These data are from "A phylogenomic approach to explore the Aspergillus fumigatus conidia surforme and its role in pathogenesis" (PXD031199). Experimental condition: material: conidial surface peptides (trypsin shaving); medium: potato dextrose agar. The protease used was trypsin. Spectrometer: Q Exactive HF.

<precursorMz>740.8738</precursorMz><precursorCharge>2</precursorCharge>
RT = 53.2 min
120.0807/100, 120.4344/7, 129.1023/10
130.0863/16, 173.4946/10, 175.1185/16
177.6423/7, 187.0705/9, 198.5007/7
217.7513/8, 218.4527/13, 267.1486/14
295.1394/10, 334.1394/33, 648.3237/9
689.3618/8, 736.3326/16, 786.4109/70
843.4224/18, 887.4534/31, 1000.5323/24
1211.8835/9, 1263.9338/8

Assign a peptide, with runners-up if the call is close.
1. ADFFITPGSEQIR [99%]

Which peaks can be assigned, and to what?
- immonium F, 120.0807
- y7, 786.4109
- b3, 334.1394
- y8, 887.4534
- y9, 1000.5323
- y1, 175.1185
- b2, 187.0705
- y6, 689.3618

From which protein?
Putative aconitate hydratase, mitochondrial (acoB, Q4WJ90, Aspergillus fumigatus), residues 426 to 438 (shared; other genes: 5).

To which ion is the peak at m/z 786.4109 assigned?
That's y7 at m/z 786.4109, in other words the last 7 residues (PGSEQIR), charge 1+.